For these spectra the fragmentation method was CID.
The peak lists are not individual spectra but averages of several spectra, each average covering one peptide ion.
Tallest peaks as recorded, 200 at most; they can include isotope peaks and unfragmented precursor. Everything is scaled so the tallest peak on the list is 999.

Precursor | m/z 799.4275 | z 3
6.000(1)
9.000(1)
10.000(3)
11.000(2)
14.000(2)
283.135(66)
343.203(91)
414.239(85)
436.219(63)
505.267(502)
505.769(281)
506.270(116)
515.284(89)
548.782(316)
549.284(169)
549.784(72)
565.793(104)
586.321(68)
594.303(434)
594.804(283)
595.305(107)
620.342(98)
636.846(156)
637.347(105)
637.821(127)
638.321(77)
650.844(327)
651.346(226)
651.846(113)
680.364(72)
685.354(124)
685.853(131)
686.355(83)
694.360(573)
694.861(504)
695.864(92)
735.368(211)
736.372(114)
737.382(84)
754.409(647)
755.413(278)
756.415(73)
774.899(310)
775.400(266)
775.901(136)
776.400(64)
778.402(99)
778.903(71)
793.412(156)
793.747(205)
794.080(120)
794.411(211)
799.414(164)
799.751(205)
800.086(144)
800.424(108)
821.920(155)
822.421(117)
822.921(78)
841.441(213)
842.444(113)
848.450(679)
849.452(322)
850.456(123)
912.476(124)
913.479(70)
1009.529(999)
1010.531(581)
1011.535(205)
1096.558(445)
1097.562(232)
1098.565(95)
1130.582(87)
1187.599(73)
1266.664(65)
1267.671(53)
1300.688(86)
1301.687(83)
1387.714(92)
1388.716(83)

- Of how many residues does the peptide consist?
  The peptide has 26 residues.

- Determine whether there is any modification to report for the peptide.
  Modifications to report: none.

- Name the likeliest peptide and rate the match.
  GVHAAALDLPGQGLSPASPAATAPAR
Chance of being right: 0.99

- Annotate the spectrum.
  y11 1009.529, b9 848.450, y8 754.409, y11 M+1 1010.531, b15^2 694.360, b15^2 M+1 694.861, y11^2 505.267, y12 1096.558, b13^2 594.303, b14^2 650.844, b9 M+1 849.452, y12^2 548.782, y17^2 774.899, b13^2 M+1 594.804, y11^2 M+1 505.769, y8 M+1 755.413, y17^2 M+1 775.400, y12 M+1 1097.562, b14^2 M+1 651.346, y9 841.441, parent-H2O^3 M+3 794.411, b8 735.368, y11 M+2 1011.535, parent^3 M+1 799.751, parent-H2O^3 M+1 793.747, y12^2 M+1 549.284, parent^3 799.414, parent-H2O^3 793.412, b18^2 821.920, parent^3 M+2 800.086, y17^2 M+2 775.901, b15-NH3^2 685.853, y10 912.476, b15-H2O^2 685.354, b9 M+2 850.456, parent-H2O^3 M+2 794.080, b18^2 M+1 822.421, y11^2 M+2 506.270, b8 M+1 736.372, y9 M+1 842.444, b14^2 M+2 651.846, parent^3 M+3 800.424, b13^2 M+2 595.305, b12^2 565.793, b17^2 778.402, b7 620.342, y12 M+2 1098.565, b15 1387.714, y3 343.203, y5 515.284, b12 1130.582, b14 1300.688, y4 414.239, b8 M+2 737.382, b14 M+1 1301.687, b15 M+1 1388.716, b15-NH3^2 M+1 686.355, b18^2 M+2 822.921, y8 M+2 756.415, b13 1187.599, y12^2 M+2 549.784, b17^2 M+1 778.903, y10 M+1 913.479, y6 586.321, internal PGQ 283.135, y14 1266.664, y17^2 M+3 776.400, b5 436.219, y14 M+1 1267.671

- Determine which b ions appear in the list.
  b5, b7, b8, b9, b12, b13, b14, b15, b17 and b18.

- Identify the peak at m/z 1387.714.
  The identity of the m/z 1387.714 peak is b15: the first 15 residues (GVHAAALDLPGQGLS), charge 1+.

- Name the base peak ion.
  m/z: 1009.529 | Ion: y11 | Description: the last 11 residues (PASPAATAPAR), charge 1+